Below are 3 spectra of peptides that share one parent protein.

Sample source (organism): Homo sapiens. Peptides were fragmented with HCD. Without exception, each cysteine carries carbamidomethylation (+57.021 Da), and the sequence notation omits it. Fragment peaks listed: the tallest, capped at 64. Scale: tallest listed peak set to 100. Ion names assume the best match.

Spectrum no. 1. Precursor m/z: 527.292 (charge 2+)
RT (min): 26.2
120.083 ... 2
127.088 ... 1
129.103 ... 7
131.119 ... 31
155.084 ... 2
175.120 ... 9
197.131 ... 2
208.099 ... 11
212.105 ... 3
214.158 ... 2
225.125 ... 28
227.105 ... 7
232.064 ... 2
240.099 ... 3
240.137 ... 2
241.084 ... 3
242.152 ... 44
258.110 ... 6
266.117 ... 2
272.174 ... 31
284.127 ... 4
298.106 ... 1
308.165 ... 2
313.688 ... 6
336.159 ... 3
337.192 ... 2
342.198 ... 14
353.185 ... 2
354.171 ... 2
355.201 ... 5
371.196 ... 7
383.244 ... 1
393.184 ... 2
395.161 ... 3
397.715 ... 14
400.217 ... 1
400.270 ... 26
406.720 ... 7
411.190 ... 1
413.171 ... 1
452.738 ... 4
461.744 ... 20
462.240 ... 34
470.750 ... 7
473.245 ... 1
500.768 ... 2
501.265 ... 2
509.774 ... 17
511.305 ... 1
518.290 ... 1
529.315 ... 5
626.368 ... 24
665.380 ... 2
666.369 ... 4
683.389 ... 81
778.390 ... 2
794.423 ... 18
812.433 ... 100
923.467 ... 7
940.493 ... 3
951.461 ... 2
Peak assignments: 127.088: int GP-CO, 155.084: int GP, 175.120: y1, 214.158: a2, 225.125: b2-NH3, 227.105: int PE, 240.099: int QE-H2O, 242.152: b2, 258.110: int QE, 266.117: int EGP-H2O, 272.174: y2, 284.127: int EGP, 313.688: y5++, 337.192: int PEK-H2O, 342.198: y6++, 353.185: b3-H2O, 354.171: b3-NH3, 355.201: int PEK, 371.196: b3, 383.244: y3-NH3, 397.715: y7-H2O++, 400.270: y3, 406.720: y7++, 411.190: b4-NH3, 413.171: int EGPE, 461.744: y8-H2O++, 462.240: y8-NH3++, 470.750: y8++, 511.305: y4-H2O, 518.290: precursor-H2O++, 529.315: y4, 626.368: y5, 665.380: y6-H2O, 666.369: y6-NH3, 683.389: y6, 794.423: y7-H2O, 812.433: y7, 923.467: y8-NH3, 940.493: y8
Candidate: LQEGPEKPR [0.99]

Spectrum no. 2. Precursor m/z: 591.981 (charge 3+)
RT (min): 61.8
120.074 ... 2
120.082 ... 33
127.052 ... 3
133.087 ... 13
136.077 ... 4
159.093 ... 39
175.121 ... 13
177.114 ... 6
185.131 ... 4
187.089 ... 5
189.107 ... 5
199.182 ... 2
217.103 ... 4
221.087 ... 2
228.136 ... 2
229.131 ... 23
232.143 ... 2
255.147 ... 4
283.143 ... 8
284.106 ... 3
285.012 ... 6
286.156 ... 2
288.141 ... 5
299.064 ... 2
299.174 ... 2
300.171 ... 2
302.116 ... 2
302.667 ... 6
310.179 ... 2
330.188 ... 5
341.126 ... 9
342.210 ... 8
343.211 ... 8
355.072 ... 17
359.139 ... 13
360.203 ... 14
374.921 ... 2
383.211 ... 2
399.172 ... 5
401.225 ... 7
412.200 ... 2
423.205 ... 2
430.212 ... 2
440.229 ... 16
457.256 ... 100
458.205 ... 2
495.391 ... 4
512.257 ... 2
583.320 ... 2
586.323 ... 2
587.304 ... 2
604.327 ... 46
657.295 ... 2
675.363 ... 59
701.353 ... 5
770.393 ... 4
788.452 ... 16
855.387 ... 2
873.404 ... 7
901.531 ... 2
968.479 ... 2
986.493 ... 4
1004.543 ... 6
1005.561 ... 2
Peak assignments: 120.082: imm(F), 159.093: imm(W), 175.121: y1, 185.131: int AI, 228.136: int VQ, 229.131: y4++, 283.143: int PGQ, 284.106: b2-H2O, 286.156: y2-NH3, 299.174: int VQA, 302.116: b2, 302.667: y5++, 360.203: y3, 430.212: int FPGQ, 440.229: y4-NH3, 457.256: y4, 587.304: y5-NH3, 604.327: y5, 675.363: y6, 788.452: y7, 855.387: b7-H2O, 873.404: b7, 901.531: y8, 968.479: b8-H2O, 986.493: b8
Candidate: DWVQAICLLAFPGQR [0.99]

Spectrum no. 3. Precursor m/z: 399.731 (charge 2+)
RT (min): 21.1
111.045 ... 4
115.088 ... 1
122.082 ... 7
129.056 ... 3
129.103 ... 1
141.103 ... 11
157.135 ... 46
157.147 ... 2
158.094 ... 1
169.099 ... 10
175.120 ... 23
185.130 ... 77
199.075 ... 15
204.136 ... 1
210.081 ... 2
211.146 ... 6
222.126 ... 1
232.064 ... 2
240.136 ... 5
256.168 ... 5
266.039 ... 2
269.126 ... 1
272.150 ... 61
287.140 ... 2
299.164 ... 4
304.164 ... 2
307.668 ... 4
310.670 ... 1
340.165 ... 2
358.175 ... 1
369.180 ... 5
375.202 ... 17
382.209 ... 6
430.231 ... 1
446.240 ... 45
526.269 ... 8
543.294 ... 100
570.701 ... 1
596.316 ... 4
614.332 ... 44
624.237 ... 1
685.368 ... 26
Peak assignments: 141.103: int AP-CO, 157.135: a2, 158.094: y1-NH3, 169.099: int AP, 175.120: y1, 185.130: b2, 240.136: int AAP, 256.168: b3, 272.150: y5++, 287.140: y2-NH3, 304.164: y2, 307.668: y6++, 358.175: y3-NH3, 369.180: int PAAE, 375.202: y3, 446.240: y4, 526.269: y5-NH3, 543.294: y5, 596.316: y6-H2O, 614.332: y6, 685.368: y7
Candidate: LAAPAAER [0.99]

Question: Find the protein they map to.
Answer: Docking protein 2 (DOK2, O60496).

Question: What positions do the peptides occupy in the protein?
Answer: LQEGPEKPR (43-51), LAAPAAER (95-102), DWVQAICLLAFPGQR (104-118).

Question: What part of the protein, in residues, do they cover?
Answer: The coverage comes to 32 of 412 residues, or 8%.